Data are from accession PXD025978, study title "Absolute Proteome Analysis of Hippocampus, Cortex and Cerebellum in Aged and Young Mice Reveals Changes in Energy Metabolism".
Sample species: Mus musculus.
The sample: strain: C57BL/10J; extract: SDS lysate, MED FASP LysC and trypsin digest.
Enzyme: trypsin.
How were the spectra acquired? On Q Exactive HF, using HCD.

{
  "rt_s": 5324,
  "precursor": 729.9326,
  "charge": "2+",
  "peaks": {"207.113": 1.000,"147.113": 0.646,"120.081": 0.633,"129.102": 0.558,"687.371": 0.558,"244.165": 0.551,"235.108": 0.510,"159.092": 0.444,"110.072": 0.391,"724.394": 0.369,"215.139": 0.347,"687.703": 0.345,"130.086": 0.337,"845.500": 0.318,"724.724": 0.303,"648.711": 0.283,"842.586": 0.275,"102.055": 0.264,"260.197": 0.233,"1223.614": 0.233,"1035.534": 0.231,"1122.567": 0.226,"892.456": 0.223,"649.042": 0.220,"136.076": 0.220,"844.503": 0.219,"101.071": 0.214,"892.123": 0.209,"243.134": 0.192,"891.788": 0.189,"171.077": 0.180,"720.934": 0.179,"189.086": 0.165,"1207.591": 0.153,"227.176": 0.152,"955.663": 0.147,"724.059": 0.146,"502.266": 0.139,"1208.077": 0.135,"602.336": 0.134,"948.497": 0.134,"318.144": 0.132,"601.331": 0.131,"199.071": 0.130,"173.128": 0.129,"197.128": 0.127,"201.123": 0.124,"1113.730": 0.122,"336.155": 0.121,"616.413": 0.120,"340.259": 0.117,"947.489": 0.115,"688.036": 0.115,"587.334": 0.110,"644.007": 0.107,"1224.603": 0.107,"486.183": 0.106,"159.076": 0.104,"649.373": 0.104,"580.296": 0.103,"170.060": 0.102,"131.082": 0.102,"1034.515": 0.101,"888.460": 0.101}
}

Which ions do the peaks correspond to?
y1 147.113, y2 260.197, y5 616.413, y7 842.586, y8 955.663, y10 1113.730, y1-H2O 129.102, y1-NH3 130.086, b2-H2O 199.071, b5-H2O 486.183, a1 102.055, a2 189.086, p-H2O^2 720.934

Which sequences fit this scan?
ESEGTLLLSRLIK (confidence 99%)

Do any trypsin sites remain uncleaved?
1 missed, following R10.

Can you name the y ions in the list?
y1, y2, y5, y7, y8 and y10.

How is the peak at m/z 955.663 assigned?
The m/z 955.663 peak is y8, meaning the last 8 residues (LLLSRLIK), charge 1+.

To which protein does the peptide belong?
Tudor and KH domain-containing protein (Tdrkh, Q80VL1), residues 163 to 175.